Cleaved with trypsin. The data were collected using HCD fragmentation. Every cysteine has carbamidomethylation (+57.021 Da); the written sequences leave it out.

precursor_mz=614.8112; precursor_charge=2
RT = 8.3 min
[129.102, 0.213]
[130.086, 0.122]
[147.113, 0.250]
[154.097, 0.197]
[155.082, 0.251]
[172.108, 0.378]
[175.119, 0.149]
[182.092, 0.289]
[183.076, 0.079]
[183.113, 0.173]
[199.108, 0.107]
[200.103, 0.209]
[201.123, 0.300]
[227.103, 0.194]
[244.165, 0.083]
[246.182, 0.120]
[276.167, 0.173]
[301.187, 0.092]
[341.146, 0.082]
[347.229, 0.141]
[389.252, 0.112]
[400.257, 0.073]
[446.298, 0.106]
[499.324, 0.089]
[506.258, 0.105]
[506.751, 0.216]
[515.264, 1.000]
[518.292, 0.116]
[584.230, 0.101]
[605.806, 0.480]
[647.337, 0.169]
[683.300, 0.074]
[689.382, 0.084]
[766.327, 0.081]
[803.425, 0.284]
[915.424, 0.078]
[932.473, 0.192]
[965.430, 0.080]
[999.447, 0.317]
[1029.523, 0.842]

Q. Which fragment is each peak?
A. 129.102 is y1-H2O, 130.086 is y1-NH3, 147.113 is y1, 172.108 is a2, 182.092 is b2-H2O, 183.076 is b2-NH3, 183.113 is int VT-H2O, 199.108 is int PE-CO, 200.103 is b2, 201.123 is int VT, 227.103 is int PE, 246.182 is y2, 341.146 is int PEN, 347.229 is y3, 446.298 is y4, 506.258 is y9-H2O 2+, 506.751 is y9-NH3 2+, 515.264 is y9 2+, 584.230 is int PENNE, 605.806 is parent-H2O 2+, 683.300 is int PENNEV, 689.382 is y6, 803.425 is y7, 932.473 is y8, 965.430 is b9-H2O, 1029.523 is y9

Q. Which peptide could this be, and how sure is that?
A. QAPENNEVTVK [99%]

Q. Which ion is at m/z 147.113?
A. For m/z 147.113, the assignment is y1: the last residue (K), charge 1+.

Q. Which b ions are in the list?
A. b2.

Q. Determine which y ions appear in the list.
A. y1, y2, y3, y4, y6, y7, y8 and y9.